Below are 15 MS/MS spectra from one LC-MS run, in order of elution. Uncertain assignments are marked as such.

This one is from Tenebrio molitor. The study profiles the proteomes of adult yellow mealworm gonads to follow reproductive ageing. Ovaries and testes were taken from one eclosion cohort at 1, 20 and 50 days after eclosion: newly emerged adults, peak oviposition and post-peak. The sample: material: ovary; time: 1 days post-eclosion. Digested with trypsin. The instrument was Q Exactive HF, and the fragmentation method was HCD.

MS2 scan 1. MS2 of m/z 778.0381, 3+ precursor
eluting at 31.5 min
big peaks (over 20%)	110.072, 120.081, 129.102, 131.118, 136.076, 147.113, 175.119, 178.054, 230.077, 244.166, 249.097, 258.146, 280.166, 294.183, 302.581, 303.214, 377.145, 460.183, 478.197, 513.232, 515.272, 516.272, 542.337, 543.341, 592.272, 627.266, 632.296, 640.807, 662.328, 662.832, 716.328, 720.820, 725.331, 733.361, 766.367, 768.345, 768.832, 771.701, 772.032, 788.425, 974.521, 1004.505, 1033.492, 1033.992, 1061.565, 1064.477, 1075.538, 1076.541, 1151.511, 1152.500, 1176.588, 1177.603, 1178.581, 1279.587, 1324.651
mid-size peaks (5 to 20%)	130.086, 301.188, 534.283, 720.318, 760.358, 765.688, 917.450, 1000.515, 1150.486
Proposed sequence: QHSDAC[+57.0215]KAESGVSEESLNKVR at M+1
P(correct): 0.60
Competing matches: other (0.40)
Marked peaks: 110.072 (Imm-H), 175.119 (y1+), 249.097 (b2-NH3+), 627.266 (b12-NH3++), 771.701 (parent-H2O+++), 772.032 (parent-NH3+++), 974.521 (y8+), 1033.492 (y19++), 1033.992 (y19++ isotope), 1061.565 (y9+)

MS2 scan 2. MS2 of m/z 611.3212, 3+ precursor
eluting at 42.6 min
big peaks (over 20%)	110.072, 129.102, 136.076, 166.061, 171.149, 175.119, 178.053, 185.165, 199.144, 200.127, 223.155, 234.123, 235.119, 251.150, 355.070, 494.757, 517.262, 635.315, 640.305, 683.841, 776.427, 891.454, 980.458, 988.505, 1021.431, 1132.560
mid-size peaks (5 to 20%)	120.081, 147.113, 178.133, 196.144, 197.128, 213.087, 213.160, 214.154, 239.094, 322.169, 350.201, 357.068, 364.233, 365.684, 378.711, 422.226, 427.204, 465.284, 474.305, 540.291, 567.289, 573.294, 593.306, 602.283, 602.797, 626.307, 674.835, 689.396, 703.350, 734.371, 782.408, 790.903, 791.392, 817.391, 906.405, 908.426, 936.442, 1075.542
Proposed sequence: LHITPHGSPDSSQSVIR at M+1
P(correct): 0.99
Modifications: none | Residues whose order the peaks leave open: S12-Q13, S14-I16
Marked peaks: 110.072 (Imm-H), 175.119 (y1+), 185.165 (VI-CO internal), 213.087 (PD internal), 213.160 (VI internal), 223.155 (a2+), 235.119 (PH internal), 251.150 (b2+), 350.201 (b6++), 364.233 (b3+), 378.711 (b7++), 422.226 (b8++), 465.284 (b4+), 474.305 (y4+), 494.757 (y9++), 573.294 (y16+++), 626.307 (y12-H2O++), 635.315 (y12++), 674.835 (y13-H2O++), 683.841 (y13++), 689.396 (y6+), 734.371 (y14++), 776.427 (y7+), 790.903 (y15++), 891.454 (y8+), 988.505 (y9+), 1075.542 (y10+), 1132.560 (y11+)

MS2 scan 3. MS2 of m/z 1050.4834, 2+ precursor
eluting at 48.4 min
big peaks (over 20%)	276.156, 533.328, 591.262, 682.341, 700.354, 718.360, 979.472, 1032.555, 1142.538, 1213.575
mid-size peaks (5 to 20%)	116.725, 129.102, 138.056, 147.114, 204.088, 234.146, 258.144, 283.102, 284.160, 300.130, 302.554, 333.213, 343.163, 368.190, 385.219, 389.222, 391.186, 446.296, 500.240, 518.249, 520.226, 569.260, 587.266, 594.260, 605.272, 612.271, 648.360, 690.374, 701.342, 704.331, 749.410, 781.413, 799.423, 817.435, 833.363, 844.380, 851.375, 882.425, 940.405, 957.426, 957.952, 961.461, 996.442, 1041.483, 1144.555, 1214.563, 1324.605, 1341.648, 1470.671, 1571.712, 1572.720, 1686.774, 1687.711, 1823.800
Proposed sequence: ANGGIDTEQAYPYKAEDEK at M+1
P(correct): 0.99
Modifications: none | Residues whose order the peaks leave open: A1-G4, Y13-K14
Marked peaks: 129.102 (y1-H2O+), 147.114 (y1+), 258.144 (y2-H2O+), 276.156 (y2+), 283.102 (b4-NH3+), 300.130 (b4+), 343.163 (GGID internal), 389.222 (PYK internal), 391.186 (y3+), 520.226 (y4+), 591.262 (y5+), 612.271 (b7-NH3+), 701.342 (y6-H2O+), 704.331 (PYKAED internal), 882.425 (y7+), 940.405 (b10-NH3+), 957.426 (b10+), 961.461 (y8-H2O+), 979.472 (y8+), 1041.483 (parent-NH3++), 1142.538 (y9+), 1213.575 (y10+), 1324.605 (y11-NH3+), 1341.648 (y11+), 1470.671 (y12+), 1571.712 (y13+), 1572.720 (y13+ isotope), 1686.774 (y14+), 1823.800 (b17+)

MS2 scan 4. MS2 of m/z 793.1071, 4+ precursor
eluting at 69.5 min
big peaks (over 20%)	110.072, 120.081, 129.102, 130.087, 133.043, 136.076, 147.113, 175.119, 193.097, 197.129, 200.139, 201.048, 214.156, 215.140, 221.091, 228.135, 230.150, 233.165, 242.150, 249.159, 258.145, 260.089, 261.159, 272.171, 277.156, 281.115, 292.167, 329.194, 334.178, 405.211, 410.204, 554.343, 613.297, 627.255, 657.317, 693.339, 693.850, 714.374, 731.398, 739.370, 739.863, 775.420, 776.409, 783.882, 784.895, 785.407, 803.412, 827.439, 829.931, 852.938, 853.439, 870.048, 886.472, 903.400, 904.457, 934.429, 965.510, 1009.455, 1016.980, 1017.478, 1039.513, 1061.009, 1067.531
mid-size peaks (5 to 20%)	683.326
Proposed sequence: GYIQVGDDC[+57.0215]QDINEC[+57.0215]KEDTTIC[+57.0215]PKPGR at M+1
P(correct): 0.85
Competing matches: other (0.15)
Modifications: carbamidomethylation on C9, carbamidomethylation on C15 and carbamidomethylation on C22 | Residues whose order the peaks leave open: G1-Y2, Q4-V5, G6-Q10, D11-I21, P23-K24, P25-G26
Marked peaks: 133.043 (Imm-C(cam)), 136.076 (Imm-Y), 175.119 (y1+), 193.097 (a2+), 221.091 (b2+), 329.194 (y3+), 334.178 (b3+), 554.343 (y5+), 714.374 (y6+), 870.048 (y22+++), 1016.980 (y17++), 1017.478 (y17++ isotope)

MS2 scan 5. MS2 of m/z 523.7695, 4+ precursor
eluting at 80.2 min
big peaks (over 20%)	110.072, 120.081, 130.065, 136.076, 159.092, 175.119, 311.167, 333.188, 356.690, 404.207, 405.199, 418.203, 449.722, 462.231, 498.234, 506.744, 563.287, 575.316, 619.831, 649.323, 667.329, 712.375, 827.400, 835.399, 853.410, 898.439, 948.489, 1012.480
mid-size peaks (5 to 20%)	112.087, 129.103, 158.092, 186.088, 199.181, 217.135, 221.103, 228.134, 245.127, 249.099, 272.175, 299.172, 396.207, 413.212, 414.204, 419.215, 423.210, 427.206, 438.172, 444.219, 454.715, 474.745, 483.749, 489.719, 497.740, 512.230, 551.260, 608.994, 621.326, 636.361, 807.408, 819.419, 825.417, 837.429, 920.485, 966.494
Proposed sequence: EHRPFWLLNADHIEASR at M+1
P(correct): 0.99
Modifications: none | Residues whose order the peaks leave open: E1-H2, P4-F5, A15-S16
Marked peaks: 110.072 (Imm-H), 112.087 (Imm-R-NH3), 120.081 (Imm-F), 158.092 (y1-NH3+), 159.092 (Imm-W), 175.119 (y1+), 186.088 (NA internal), 228.134 (LN internal), 245.127 (y2-NH3+), 249.099 (b2-H2O+), 299.172 (LNA internal), 333.188 (y3+), 356.690 (y6++), 405.199 (b3-H2O+), 414.204 (y7++), 418.203 (b6-H2O++), 423.210 (b3+), 427.206 (b6++), 438.172 (NADH internal), 444.219 (y4-H2O+), 449.722 (y8++), 462.231 (y4+), 474.745 (b7-H2O++), 483.749 (b7++), 497.740 (y9-H2O++), 498.234 (y9-NH3++), 506.744 (y9++), 563.287 (y10++), 575.316 (y5+), 608.994 (y15+++), 619.831 (y11++), 649.323 (b5-H2O+), 667.329 (b5+), 712.375 (y6+), 825.417 (a6+), 827.400 (y7+), 835.399 (b6-H2O+), 853.410 (b6+), 898.439 (y8+), 948.489 (b7-H2O+), 966.494 (b7+), 1012.480 (y9+)

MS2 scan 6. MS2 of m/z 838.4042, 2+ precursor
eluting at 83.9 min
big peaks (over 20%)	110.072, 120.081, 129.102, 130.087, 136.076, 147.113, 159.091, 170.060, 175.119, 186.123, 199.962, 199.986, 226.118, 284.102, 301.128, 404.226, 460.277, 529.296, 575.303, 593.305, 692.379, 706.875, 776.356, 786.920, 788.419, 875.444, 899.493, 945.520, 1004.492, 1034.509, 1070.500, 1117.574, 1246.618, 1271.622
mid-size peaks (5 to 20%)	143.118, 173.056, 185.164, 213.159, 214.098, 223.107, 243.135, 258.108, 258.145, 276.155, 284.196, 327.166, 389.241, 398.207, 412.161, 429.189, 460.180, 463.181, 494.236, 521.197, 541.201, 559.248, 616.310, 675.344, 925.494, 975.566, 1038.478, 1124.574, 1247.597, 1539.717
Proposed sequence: WNQEIESNVDALEK at M+1
P(correct): 0.99
Modifications: none | Residues whose order the peaks leave open: W1-N2, N8-V9
Marked peaks: 129.102 (y1-H2O+), 130.087 (y1-NH3+), 147.113 (y1+), 159.091 (Imm-W), 258.145 (y2-H2O+), 276.155 (y2+), 284.102 (b2-NH3+), 301.128 (b2+), 389.241 (y3+), 412.161 (b3-NH3+), 429.189 (b3+), 460.277 (y4+), 494.236 (y9-NH3++), 541.201 (b4-NH3+), 575.303 (y5+), 788.419 (y7+), 875.444 (y8+), 1004.492 (y9+), 1117.574 (y10+), 1246.618 (y11+)

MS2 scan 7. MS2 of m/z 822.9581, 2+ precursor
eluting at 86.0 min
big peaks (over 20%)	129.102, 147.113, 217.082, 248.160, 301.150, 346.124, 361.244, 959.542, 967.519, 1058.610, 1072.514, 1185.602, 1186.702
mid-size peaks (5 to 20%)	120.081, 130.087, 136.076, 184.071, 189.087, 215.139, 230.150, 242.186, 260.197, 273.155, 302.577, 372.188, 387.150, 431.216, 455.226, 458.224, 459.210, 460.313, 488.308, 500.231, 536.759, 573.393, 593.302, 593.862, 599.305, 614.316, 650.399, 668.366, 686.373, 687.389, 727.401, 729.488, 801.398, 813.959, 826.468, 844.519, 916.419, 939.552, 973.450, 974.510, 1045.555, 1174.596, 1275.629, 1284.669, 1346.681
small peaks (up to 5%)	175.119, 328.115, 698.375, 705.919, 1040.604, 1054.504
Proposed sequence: SEEIKVDDGVLVLTK
P(correct): 0.99
Modifications: none | Residues whose order the peaks leave open: S1-E2
Marked peaks: 129.102 (y1-H2O+), 130.087 (y1-NH3+), 147.113 (y1+), 189.087 (a2+), 215.139 (LT internal), 217.082 (b2+), 230.150 (y2-H2O+), 242.186 (IK internal), 248.160 (y2+), 328.115 (b3-H2O+), 346.124 (b3+), 361.244 (y3+), 387.150 (VDDG internal), 431.216 (a4+), 458.224 (KVDD internal), 459.210 (b4+), 460.313 (y4+), 536.759 (b10++), 573.393 (y5+), 593.302 (b11++), 593.862 (y11++), 650.399 (y12++), 668.366 (b6-H2O+), 686.373 (b6+), 705.919 (y13-H2O++), 729.488 (y7+), 801.398 (b7+), 813.959 (parent-H2O++), 844.519 (y8+), 916.419 (b8+), 959.542 (y9+), 973.450 (b9+), 1040.604 (y10-H2O+), 1054.504 (b10-H2O+), 1058.610 (y10+), 1072.514 (b10+), 1185.602 (b11+), 1186.702 (y11+), 1284.669 (b12+)

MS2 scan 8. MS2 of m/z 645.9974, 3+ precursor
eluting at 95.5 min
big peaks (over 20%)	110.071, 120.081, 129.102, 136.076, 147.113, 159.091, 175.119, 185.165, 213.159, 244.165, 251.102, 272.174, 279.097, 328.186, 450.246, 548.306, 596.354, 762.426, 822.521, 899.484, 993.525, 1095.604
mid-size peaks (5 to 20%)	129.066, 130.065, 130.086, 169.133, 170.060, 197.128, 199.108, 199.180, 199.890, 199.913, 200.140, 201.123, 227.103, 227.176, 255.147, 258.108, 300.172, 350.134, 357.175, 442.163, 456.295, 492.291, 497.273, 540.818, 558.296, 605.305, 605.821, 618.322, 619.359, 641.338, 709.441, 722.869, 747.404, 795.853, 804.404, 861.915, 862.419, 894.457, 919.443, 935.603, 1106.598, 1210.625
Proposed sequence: IVDYYADPVHGFNAVVR at M+1
P(correct): 0.99
Modifications: none | Residues whose order the peaks leave open: I1-V2, P8-V9, G11-V16
Marked peaks: 110.071 (Imm-H), 120.081 (Imm-F), 136.076 (Imm-Y), 169.133 (PV-CO internal), 175.119 (y1+), 185.165 (a2+), 197.128 (PV internal), 213.159 (b2+), 251.102 (DY-CO internal), 279.097 (DY internal), 328.186 (b3+), 350.134 (YAD internal), 442.163 (DYY internal), 450.246 (y8++), 548.306 (y10++), 605.821 (y11++), 641.338 (y12++), 722.869 (y13++), 762.426 (y7+), 804.404 (y14++), 861.915 (y15++), 862.419 (y15++ isotope), 899.484 (y8+), 1095.604 (y10+), 1210.625 (y11+)

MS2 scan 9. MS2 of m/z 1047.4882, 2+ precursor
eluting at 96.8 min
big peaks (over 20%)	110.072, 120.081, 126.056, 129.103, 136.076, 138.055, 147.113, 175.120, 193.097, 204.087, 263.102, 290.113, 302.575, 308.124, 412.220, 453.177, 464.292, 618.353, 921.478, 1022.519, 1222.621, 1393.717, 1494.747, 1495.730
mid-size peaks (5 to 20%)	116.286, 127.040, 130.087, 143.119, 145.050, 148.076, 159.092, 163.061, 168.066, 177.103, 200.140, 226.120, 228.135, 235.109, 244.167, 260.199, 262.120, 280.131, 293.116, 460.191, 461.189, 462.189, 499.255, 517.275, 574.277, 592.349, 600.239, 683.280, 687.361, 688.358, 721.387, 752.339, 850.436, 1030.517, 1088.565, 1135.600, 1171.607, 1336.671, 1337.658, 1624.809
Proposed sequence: [+57.0215]-YSYETGNSITAEEQGFLK
P(correct): 0.70
Competing matches: other (0.30)
Marked peaks: 120.081 (Imm-F), 129.103 (y1-H2O+), 130.087 (y1-NH3+), 136.076 (Imm-Y), 147.113 (y1+), 193.097 (a1+), 260.199 (y2+), 280.131 (a2+), 290.113 (b2-H2O+), 293.116 (YE internal), 308.124 (b2+), 453.177 (b3-H2O+), 464.292 (y4+), 592.349 (y5+), 600.239 (b4+), 683.280 (b5-H2O+), 688.358 (y13-H2O++), 721.387 (y6+), 850.436 (y7+), 921.478 (y8+), 1022.519 (y9+), 1135.600 (y10+), 1222.621 (y11+), 1336.671 (y12+), 1393.717 (y13+), 1494.747 (y14+)

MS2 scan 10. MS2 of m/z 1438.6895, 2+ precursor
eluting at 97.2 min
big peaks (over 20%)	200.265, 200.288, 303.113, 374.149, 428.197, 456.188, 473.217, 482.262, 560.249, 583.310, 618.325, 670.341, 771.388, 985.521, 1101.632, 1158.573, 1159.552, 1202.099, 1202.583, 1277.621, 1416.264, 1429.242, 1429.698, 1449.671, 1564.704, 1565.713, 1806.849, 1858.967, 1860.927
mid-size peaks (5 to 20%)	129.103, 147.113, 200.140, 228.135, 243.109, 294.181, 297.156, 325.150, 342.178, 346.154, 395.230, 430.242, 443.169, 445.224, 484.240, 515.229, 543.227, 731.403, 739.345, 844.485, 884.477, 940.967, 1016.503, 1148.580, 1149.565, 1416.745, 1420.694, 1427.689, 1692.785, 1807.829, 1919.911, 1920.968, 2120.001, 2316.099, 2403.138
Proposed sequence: MGNAVSPVAELNKDGDEYTLTSTSTFK at M+1
P(correct): 0.99
Modifications: none | Residues whose order the peaks leave open: M1-N3, P7-V8, A9-E10, G15-D16
Marked peaks: 129.103 (y1-H2O+), 147.113 (y1+), 200.140 (LN-CO internal), 228.135 (LN internal), 243.109 (GNA internal), 294.181 (y2+), 303.113 (b3+), 342.178 (GNAV internal), 346.154 (a4+), 374.149 (b4+), 395.230 (y3+), 445.224 (a5+), 456.188 (b5-NH3+), 473.217 (b5+), 482.262 (y4+), 543.227 (b6-NH3+), 560.249 (b6+), 583.310 (y5+), 670.341 (y6+), 739.345 (b8-NH3+), 771.388 (y7+), 884.477 (y8+), 985.521 (y9+), 1148.580 (y10+), 1149.565 (y21-H2O++), 1158.573 (y21++), 1277.621 (y11+), 1449.671 (y13+), 1564.704 (y14+), 1565.713 (y14+ isotope), 1692.785 (y15+), 1806.849 (y16+), 1919.911 (y17+), 2120.001 (y19+), 2316.099 (y21+), 2403.138 (y22+)

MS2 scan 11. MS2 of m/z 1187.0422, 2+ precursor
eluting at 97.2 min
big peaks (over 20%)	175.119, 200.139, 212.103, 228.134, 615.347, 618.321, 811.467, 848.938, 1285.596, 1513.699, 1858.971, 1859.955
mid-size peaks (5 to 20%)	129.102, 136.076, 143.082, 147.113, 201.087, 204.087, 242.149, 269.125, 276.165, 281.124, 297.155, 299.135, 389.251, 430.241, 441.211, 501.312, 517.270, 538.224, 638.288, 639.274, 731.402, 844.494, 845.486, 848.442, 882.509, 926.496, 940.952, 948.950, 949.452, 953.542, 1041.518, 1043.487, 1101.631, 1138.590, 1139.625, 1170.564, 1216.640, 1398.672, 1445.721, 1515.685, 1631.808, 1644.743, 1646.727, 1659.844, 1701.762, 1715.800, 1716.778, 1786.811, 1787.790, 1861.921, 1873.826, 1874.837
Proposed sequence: ATNPNSAAMDLDEDDPVPEITR at M+2
P(correct): 0.99
Modifications: none | Residues whose order the peaks leave open: A1-S6, P16-V17, P18-E19
Marked peaks: 175.119 (y1+), 269.125 (b3-H2O+), 276.165 (y2+), 281.124 (PNS-H2O internal), 299.135 (PNS internal), 389.251 (y3+), 441.211 (PNSAA internal), 615.347 (y5+), 638.288 (b7-H2O+), 639.274 (b7-NH3+), 811.467 (y7+), 926.496 (y8+), 1041.518 (y9+), 1170.564 (y10+), 1285.596 (y11+), 1398.672 (y12+), 1513.699 (y13+), 1644.743 (y14+), 1786.811 (y16+)

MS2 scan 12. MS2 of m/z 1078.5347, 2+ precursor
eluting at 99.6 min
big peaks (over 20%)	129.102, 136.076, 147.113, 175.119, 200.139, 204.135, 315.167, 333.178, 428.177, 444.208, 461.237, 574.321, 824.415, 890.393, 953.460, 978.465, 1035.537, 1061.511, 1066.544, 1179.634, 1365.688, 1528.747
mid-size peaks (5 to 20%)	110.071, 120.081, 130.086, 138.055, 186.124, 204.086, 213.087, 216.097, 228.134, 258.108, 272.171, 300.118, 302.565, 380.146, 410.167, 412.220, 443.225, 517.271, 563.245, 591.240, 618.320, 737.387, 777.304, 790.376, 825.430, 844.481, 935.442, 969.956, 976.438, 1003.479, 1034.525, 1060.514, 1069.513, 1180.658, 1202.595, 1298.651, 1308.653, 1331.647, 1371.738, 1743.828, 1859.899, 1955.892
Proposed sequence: AKPDSQYGELIESYIQEGK at M+1
P(correct): 0.99
Modifications: none | Residues whose order the peaks leave open: A1-K2, P3-D4, S5-Q6
Marked peaks: 129.102 (y1-H2O+), 130.086 (y1-NH3+), 136.076 (Imm-Y), 147.113 (y1+), 186.124 (y2-H2O+), 200.139 (b2+), 204.135 (y2+), 213.087 (PD internal), 216.097 (SQ internal), 258.108 (QE internal), 300.118 (PDS internal), 315.167 (y3-H2O+), 333.178 (y3+), 380.146 (ESY internal), 412.220 (b4+), 428.177 (PDSQ internal), 443.225 (y4-H2O+), 444.208 (y4-NH3+), 461.237 (y4+), 574.321 (y5+), 591.240 (PDSQY internal), 737.387 (y6+), 790.376 (b7+), 824.415 (y7+), 935.442 (y8-H2O+), 953.460 (y8+), 969.956 (y17-NH3++), 976.438 (b9+), 978.465 (y17++), 1066.544 (y9+), 1069.513 (parent-NH3++), 1179.634 (y10+), 1202.595 (b11+), 1308.653 (y11+), 1331.647 (b12+), 1365.688 (y12+), 1528.747 (y13+), 1743.828 (y15+)

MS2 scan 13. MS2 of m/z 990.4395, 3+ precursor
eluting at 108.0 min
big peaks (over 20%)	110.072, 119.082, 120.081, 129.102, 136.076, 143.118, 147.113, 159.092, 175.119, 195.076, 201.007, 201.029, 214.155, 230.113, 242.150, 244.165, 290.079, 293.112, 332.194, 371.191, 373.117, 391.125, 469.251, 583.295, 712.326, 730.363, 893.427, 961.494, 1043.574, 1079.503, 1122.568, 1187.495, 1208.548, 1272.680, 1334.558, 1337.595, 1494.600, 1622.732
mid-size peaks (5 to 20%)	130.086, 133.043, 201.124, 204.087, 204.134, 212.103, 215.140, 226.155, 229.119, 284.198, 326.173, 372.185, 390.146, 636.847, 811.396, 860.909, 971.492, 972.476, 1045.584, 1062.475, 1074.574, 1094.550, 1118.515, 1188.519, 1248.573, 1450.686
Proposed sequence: TQC[+57.0215]ETLLEQNEGDIEEWYFNHQGK at M+1
P(correct): 0.98
Modifications: carbamidomethylation on C3 | Residues whose order the peaks leave open: T1-Q2, E4-L6, L7-E11, G12-D13
Marked peaks: 110.072 (Imm-H), 120.081 (Imm-F), 129.102 (y1-H2O+), 130.086 (y1-NH3+), 133.043 (Imm-C(cam)), 136.076 (Imm-Y), 147.113 (y1+), 159.092 (Imm-W), 204.134 (y2+), 212.103 (b2-H2O+), 230.113 (b2+), 332.194 (y3+), 371.191 (LEQ internal), 373.117 (b3-NH3+), 390.146 (b3+), 469.251 (y4+), 583.295 (y5+), 730.363 (y6+), 893.427 (y7+), 1062.475 (y8-NH3+), 1079.503 (y8+), 1118.515 (y18++), 1208.548 (y9+), 1337.595 (y10+), 1450.686 (y11+), 1622.732 (y13+)

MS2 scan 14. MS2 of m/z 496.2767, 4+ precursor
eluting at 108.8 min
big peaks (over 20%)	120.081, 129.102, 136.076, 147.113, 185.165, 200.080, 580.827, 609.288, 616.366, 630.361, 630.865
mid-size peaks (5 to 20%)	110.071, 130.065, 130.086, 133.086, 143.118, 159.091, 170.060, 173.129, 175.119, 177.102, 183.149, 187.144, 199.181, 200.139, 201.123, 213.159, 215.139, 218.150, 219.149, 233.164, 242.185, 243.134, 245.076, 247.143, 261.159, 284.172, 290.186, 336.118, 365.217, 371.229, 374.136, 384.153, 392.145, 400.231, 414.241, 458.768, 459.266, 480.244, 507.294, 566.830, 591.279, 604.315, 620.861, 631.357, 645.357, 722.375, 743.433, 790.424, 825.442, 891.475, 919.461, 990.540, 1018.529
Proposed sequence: KIEFELRPFVIEDFAK at M+1
P(correct): 0.99
Modifications: none | Residues whose order the peaks leave open: K1-I2, F4-R7
Marked peaks: 120.081 (Imm-F), 129.102 (y1-H2O+), 130.086 (y1-NH3+), 147.113 (y1+), 200.139 (y2-H2O+), 201.123 (y2-NH3+), 218.150 (y2+), 242.185 (b2+), 365.217 (y3+), 371.229 (b3+), 374.136 (EDF-H2O internal), 392.145 (EDF internal), 458.768 (b7++), 459.266 (b7++ isotope), 480.244 (y4+), 507.294 (b8++), 580.827 (b9++), 591.279 (y5-H2O+), 609.288 (y5+), 630.361 (b10++), 630.865 (b10++ isotope), 722.375 (y6+)

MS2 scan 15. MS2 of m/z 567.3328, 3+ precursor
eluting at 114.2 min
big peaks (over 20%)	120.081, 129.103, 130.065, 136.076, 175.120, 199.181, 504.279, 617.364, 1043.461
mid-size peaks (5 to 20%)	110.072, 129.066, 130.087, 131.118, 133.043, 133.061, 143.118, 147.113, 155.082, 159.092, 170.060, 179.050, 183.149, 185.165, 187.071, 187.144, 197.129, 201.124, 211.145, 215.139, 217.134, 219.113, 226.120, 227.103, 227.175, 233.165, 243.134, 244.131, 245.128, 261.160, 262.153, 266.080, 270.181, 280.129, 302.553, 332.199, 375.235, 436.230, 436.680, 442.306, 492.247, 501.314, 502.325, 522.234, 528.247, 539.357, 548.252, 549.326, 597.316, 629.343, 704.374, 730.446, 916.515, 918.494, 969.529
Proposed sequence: KISIPPFGEILELSR at M+1
P(correct): 0.99
Modifications: none | Residues whose order the peaks leave open: K1-I4, P6-F7, G8-E9
Marked peaks: 120.081 (Imm-F), 175.120 (y1+), 244.131 (y4-NH3++), 245.128 (y2-NH3+), 262.153 (y2+), 270.181 (b5++), 375.235 (y3+), 442.306 (b4+), 504.279 (y4+), 528.247 (PPFGE internal), 539.357 (b5+), 617.364 (y5+), 629.343 (y11++), 730.446 (y6+), 916.515 (y8+), 969.529 (b9+)